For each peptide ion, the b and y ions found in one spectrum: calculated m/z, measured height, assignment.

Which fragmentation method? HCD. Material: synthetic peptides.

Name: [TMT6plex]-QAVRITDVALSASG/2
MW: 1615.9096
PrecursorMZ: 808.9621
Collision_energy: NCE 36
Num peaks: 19
163.071 24 y2
234.108 5 y3
321.140 3 y4
358.229 10 b1
429.266 3 b2
507.301 100 b7(2+)
528.334 8 b3
556.835 28 b8(2+)
592.353 81 b9(2+)
648.896 65 b10(2+)
692.411 72 b11(2+)
727.930 27 b12(2+)
771.446 15 b13(2+)
1013.594 20 b7
1112.662 7 b8
1183.700 18 b9
1259.695 6 y13
1296.784 7 b10
1383.816 3 b11

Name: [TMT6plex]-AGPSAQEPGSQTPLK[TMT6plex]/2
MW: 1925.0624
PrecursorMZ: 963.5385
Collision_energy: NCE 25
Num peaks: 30
301.207 23 b1
358.229 15 b2
376.276 40 y1
455.282 1 b3
489.360 1 y2
528.816 2 y8(2+)
542.314 9 b4
586.413 81 y3
613.351 18 b5
687.460 24 y4
741.409 27 b6
784.928 8 y13(2+)
813.438 20 y14(2+)
815.519 7 y5
870.452 100 b7
902.551 4 y6
959.572 5 y7
967.505 2 b8
1024.526 3 b9
1056.625 94 y8
1111.558 6 b10
1185.668 15 y9
1239.617 12 b11
1313.726 12 y10
1340.664 30 b12
1384.763 4 y11
1471.795 2 y12
1550.801 11 b14
1568.848 8 y13
1625.870 8 y14

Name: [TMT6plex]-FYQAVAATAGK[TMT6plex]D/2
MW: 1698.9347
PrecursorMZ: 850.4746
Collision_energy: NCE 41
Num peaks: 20
377.239 99 b1
396.227 3 y6(2+)
491.303 13 y2
540.302 59 b2
548.324 29 y3
619.361 22 y4
668.361 100 b3
720.409 20 y5
739.398 76 b4
791.446 16 y6
838.466 38 b5
862.483 20 y7
909.503 23 b6
961.552 7 y8
980.540 10 b7
1032.589 5 y9
1081.588 3 b8
1160.647 2 y10
1209.646 2 b10
1323.711 1 y11

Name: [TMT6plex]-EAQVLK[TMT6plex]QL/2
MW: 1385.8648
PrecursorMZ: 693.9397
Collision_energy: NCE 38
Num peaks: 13
132.102 6 y1
359.213 88 b1
430.250 46 b2
558.308 100 b3
564.363 81 b6(2+)
617.418 51 y3
628.392 72 b7(2+)
657.377 90 b4
730.502 58 y4
770.461 55 b5
829.571 30 y5
957.629 23 y6
1028.667 39 y7

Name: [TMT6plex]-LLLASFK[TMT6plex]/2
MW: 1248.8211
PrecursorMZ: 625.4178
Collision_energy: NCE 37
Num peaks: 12
343.254 100 b1
376.276 35 y1
456.338 90 b2
523.344 28 y2
569.422 66 b3
610.376 60 y3
640.460 46 b4
681.413 80 y4
727.492 23 b5
794.497 69 y5
874.560 7 b6
907.581 67 y6

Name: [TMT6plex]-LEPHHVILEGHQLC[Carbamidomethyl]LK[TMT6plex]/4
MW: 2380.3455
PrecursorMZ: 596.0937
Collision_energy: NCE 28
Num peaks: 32
325.199 8 y3(2+)
353.708 11 b4(2+)
376.276 59 y1
422.237 91 b5(2+)
445.770 13 y5(2+)
471.772 74 b6(2+)
472.297 71 b2
489.360 40 y2
497.947 15 b11(3+)
528.314 27 b7(2+)
540.633 94 b12(3+)
542.810 19 y7(2+)
559.322 49 y12(3+)
569.350 10 b3
578.328 38 b13(3+)
584.856 14 b8(2+)
605.008 6 y13(3+)
607.332 9 y8(2+)
631.672 25 b14(3+)
637.359 52 y14(3+)
649.390 100 y3
663.874 28 y9(2+)
669.366 6 b15(3+)
677.888 23 b10(2+)
706.409 89 b4
720.416 95 y10(2+)
746.417 39 b11(2+)
762.474 57 y4
769.950 61 y11(2+)
810.446 6 b12(2+)
838.479 14 y12(2+)
890.533 15 y5

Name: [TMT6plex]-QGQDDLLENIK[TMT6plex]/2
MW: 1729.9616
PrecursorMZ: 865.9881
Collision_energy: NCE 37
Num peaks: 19
358.229 48 b1
376.276 71 y1
415.250 18 b2
489.360 26 y2
543.309 14 b3
603.403 35 y3
658.336 43 b4
732.445 26 y4
773.363 100 b5
845.529 16 y5
886.447 42 b6
958.613 23 y6
999.531 32 b7
1073.640 14 y7
1128.573 27 b8
1188.667 8 y8
1242.616 30 b9
1355.700 12 b10
1373.747 16 y10

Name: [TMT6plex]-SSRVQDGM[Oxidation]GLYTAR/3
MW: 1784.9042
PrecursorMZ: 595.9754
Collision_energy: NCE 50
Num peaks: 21
175.119 100 y1
246.156 26 y2
280.671 29 b3(2+)
317.202 21 b1
347.204 12 y3
394.235 6 b5(2+)
404.234 18 b2
451.748 29 b6(2+)
480.259 12 b7(2+)
510.267 16 y4
560.335 3 b3
564.261 3 y10(2+)
582.287 2 b9(2+)
623.351 6 y5
659.404 7 b4
680.373 26 y6
720.361 2 b11(2+)
735.362 3 y13(2+)
902.489 10 b6
959.511 3 b7
1163.568 3 b9

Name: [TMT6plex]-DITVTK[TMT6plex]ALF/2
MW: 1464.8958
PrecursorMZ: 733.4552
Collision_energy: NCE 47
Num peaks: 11
345.197 100 b1
458.281 39 b2
558.855 14 b6(2+)
559.329 62 b3
594.374 4 b7(2+)
658.397 30 b4
707.465 6 y4
759.445 15 b5
808.513 8 y5
907.581 4 y6
1008.629 5 y7

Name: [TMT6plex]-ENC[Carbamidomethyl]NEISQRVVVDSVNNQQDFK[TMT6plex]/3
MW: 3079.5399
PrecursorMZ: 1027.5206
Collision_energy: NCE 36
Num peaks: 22
359.213 25 b1
376.276 70 y1
473.256 10 b2
523.344 100 y2
638.371 25 y3
680.827 20 b9(2+)
766.430 15 y4
779.896 15 b11(2+)
829.430 10 b12(2+)
876.372 20 b5
886.944 90 b13(2+)
894.488 10 y5
930.460 15 b14(2+)
979.994 15 b15(2+)
989.456 30 b6
1008.531 15 y6
1094.037 10 b17(2+)
1103.095 10 y17(2+)
1122.574 20 y7
1279.609 25 b20(2+)
1308.675 40 y9
1423.702 10 y10